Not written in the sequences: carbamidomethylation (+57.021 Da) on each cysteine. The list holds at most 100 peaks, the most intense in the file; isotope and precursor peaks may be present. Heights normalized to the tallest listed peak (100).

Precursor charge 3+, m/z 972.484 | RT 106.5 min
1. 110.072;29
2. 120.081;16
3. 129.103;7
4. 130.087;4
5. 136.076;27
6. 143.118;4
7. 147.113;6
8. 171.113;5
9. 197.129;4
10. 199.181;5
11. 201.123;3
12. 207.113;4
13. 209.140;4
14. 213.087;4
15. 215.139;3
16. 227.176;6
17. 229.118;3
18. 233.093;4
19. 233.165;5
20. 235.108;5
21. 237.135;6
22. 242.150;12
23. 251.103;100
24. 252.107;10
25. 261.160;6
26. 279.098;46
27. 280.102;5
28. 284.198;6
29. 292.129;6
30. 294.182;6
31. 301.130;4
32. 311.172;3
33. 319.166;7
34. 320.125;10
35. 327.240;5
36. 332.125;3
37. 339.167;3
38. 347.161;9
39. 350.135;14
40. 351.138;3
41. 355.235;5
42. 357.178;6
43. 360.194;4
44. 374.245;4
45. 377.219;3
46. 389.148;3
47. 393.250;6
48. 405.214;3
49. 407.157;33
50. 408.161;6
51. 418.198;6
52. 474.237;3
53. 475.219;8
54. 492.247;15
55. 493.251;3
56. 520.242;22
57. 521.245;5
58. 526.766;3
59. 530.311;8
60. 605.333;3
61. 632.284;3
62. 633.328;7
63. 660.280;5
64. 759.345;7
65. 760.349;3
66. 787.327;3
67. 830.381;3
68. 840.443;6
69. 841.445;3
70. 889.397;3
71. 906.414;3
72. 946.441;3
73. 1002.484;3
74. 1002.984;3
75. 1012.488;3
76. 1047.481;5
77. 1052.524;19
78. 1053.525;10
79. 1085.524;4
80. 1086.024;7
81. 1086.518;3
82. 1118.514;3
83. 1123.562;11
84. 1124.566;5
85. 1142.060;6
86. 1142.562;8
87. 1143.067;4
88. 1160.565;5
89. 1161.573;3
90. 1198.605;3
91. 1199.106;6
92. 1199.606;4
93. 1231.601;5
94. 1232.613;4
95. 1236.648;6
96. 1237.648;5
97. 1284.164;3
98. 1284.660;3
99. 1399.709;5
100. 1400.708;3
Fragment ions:
110.07,imm(H)
120.08,imm(F)
129.10,y1-18
130.09,y1-17
136.08,imm(Y)
143.12,GL-28 internal
147.11,y1
171.11,GL internal
197.13,y3^2
199.18,LI-28 internal
207.11,YA-28 internal
209.14,HV-28 internal
213.09,PD internal
227.18,LI internal
233.17,LF-28 internal
235.11,YA internal
237.14,HV internal
242.15,AGL internal
251.10,a2
252.11,a2 isotope
261.16,LF internal
279.10,b2
280.10,b2 isotope
284.20,GLI internal
292.13,YAG internal
294.18,y2
301.13,HY internal
332.13,b3-18
350.14,b3
351.14,b3 isotope
355.24,AGLI internal
374.25,ILF internal
389.15,b4-18
393.25,y3
405.21,YAGL internal
407.16,b4
408.16,b4 isotope
492.25,a5
493.25,a5 isotope
520.24,b5
521.25,b5 isotope
526.77,y8^2
530.31,y4
605.33,a6
633.33,b6
660.28,PDFYH internal
759.35,PDFYHV internal
760.35,PDFYHV internal isotope
840.44,y6
841.45,y6 isotope
946.44,y15-18^2
1052.52,y8
1053.53,y8 isotope
1085.52,y17^2
1086.02,y17^2 isotope
1086.52,y17^2 2nd isotope
1123.56,y9
1124.57,y9 isotope
1142.06,y18^2
1142.56,y18^2 isotope
1143.07,y18^2 2nd isotope
1198.61,y19^2
1199.11,y19^2 isotope
1199.61,y19^2 2nd isotope
1236.65,y10
1237.65,y10 isotope
1399.71,y11
1400.71,y11 isotope
Peptide: DYAGLILFLEEDHYLAPDFYHVFK
Confidence: high
Other contenders: n/a
Modified residues: none; Share of listed intensity explained: 82%; Protein match: Alpha-1,6-mannosyl-glycoprotein 2-beta-N-acetylglucosaminyltransferase (MGAT2, Q10469); Neutral mass: 2914.430 Da

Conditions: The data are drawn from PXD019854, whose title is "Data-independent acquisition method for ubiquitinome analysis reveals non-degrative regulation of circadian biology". Source species: Homo sapiens. Conditions of this sample: strain: U2OS; material: cells; treatment: MG132 (proteasome inhibitor); dose: 10 µM; time: 4 h; medium: DMEM with 10% fetal bovine serum; extract: diGly (K-ε-GG) antibody enrichment; fraction: pool P1. The protein sample was treated with trypsin for digestion. Recorded with HCD fragmentation (instrument: Q Exactive).